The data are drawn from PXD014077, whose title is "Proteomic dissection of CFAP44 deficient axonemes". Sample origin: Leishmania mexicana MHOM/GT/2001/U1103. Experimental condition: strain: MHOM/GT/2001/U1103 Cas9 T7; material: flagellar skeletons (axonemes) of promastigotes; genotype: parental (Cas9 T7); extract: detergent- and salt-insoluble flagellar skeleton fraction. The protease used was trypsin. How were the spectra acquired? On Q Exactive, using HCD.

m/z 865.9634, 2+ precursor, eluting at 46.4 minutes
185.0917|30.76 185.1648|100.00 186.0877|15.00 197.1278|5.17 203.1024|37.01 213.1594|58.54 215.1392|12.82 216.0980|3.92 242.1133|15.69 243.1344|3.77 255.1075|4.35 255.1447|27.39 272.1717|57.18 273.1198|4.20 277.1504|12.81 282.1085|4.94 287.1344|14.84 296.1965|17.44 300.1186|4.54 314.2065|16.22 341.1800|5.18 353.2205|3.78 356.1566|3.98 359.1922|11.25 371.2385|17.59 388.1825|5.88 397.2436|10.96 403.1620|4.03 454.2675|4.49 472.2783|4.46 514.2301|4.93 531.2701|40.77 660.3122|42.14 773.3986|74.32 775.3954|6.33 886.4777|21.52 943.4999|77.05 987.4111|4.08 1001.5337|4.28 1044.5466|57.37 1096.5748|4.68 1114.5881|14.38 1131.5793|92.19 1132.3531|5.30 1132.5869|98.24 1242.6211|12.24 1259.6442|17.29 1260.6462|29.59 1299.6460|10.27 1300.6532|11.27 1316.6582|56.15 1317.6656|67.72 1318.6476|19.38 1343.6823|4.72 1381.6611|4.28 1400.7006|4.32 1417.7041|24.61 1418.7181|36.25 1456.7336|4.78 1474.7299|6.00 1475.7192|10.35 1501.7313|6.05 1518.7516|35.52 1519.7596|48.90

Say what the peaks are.
y2 +PR (272.1717), y3 +V (371.2385), y4 +C[Carbamidomethyl] (531.2701), y5 +E (660.3122), y6 +I (773.3986), y7 +I (886.4777), y8 +G (943.4999), y9 +T (1044.5466), y10 +S (1131.5793), y11 +Q (1259.6442), y12 +G (1316.6582), y13 +T (1417.7041), y14 +T (1518.7516), b2 +VI (213.1594), b3 +T (314.2065), b5 +TG (472.2783), y2-NH3 (255.1447), y11-NH3 (1242.6211), y14-NH3 (1501.7313), b3-H2O (296.1965), b4-H2O (397.2436), b5-H2O (454.2675), a2 (185.1648), int(TT-H2O) (185.0917), int(GQ) (186.0877), int(VP) (197.1278), int(TT) (203.1024), int(IT) (215.1392), int(QS) (216.0980), int(IE) (243.1344), int(GQS-H2O) (255.1075), int(GQS) (273.1198), int(TGQ) (287.1344), int(STGI) (359.1922), int(TTGQ) (388.1825), int(IEC[Carbamidomethyl]) (403.1620), y10 13C (1132.5869), y12 13C (1317.6656), y13 13C (1418.7181), y14 13C (1519.7596)

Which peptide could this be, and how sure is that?
VITTGQSTGIIEC[Carbamidomethyl]VPR (confidence 0.99)

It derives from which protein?
1-phosphatidylinositol 4-kinase (LMXM_08_29_1450, E9ALS8), residues 2425 to 2440.